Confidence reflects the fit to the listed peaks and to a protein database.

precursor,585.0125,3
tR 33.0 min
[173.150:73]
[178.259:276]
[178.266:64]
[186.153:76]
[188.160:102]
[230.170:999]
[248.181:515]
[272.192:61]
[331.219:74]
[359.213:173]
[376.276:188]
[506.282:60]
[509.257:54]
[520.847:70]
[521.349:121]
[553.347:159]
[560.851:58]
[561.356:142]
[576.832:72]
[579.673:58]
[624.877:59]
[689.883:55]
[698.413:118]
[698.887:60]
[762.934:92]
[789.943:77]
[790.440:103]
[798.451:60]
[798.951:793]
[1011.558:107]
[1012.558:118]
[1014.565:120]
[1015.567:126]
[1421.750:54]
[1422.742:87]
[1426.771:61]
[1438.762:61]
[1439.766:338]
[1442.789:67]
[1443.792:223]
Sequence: [TMT6plex]-EFQSNK[TMT6plex]GQK[TMT6plex]
Posterior probability: 90%
Modified residues: a TMT 6/10/11-plex tag on the N-terminus, a TMT 6/10/11-plex tag on K6 and a TMT 6/10/11-plex tag on K9
Formula: C69[13C]12H132N17[15N]3O22
Bond coverage: 4 of 8
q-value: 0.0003
Observed mass: 1752.016 Da
Peak assignments: y1 +K[TMT6plex] = 376.276; y3 +GQ = 561.356; b1 +[TMT6plex]-E = 359.213; b2 +F = 506.282; a1 = 331.219; whole tag = 230.170

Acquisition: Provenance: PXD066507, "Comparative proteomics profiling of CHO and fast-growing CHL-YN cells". The specimen is from Cricetulus griseus. Conditions of this sample: tmt channels: CHO-K1-IgG cells, CHL-YN-IgG cells, lung tissue (triplicates); fraction: 12. The proteins had been digested by trypsin. Measured on Orbitrap Fusion Lumos (HCD).